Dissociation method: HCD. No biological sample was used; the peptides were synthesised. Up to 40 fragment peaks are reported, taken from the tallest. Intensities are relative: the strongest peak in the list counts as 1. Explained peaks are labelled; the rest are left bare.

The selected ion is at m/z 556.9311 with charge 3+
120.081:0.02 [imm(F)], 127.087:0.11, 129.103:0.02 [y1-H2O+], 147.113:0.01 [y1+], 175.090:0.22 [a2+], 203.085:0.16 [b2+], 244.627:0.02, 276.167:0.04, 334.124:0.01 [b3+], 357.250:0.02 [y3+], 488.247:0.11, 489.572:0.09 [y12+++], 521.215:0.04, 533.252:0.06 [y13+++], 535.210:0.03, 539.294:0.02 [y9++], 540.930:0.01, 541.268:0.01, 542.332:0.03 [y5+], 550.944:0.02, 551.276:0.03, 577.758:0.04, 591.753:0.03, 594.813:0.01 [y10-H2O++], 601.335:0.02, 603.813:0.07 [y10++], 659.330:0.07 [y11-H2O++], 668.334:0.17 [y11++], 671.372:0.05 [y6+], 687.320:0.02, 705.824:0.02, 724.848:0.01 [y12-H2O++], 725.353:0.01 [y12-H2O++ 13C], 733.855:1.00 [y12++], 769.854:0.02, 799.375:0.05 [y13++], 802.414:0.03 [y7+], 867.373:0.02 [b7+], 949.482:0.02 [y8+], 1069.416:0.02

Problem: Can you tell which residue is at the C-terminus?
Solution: Lysine, K.

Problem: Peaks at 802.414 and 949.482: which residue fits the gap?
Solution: They sit 147.068 apart, and that matches phenylalanine (F) (residue mass 147.068).

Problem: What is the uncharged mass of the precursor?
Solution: Result 1667.771 Da; calc: (m/z − 1.00728) × 3.

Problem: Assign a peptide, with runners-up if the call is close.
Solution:
* AMMEEKFMEANPLK, probability 99%